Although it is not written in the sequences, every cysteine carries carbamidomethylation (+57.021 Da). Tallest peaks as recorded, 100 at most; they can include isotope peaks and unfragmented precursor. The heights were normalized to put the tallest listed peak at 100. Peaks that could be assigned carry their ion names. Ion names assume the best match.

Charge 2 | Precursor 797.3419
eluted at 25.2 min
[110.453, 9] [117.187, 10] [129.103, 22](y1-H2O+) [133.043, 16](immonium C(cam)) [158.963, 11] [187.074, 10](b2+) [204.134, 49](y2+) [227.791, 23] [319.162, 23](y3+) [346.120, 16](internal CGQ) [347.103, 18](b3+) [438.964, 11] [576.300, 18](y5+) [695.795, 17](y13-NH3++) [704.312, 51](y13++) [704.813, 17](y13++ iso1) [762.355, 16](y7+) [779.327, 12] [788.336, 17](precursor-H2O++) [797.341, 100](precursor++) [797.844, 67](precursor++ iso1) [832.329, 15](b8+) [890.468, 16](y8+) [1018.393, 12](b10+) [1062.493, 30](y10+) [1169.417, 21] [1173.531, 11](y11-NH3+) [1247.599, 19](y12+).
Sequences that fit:
  ADCGQGDKADEKDGK - very high
Elemental formula: C61H100N20O28S
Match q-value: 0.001

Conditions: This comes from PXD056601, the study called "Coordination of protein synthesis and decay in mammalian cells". The sample material stems from Mus musculus. Cleavage enzyme: trypsin. For these measurements the instrument was Orbitrap Exploris 480 and fragmentation was done by HCD.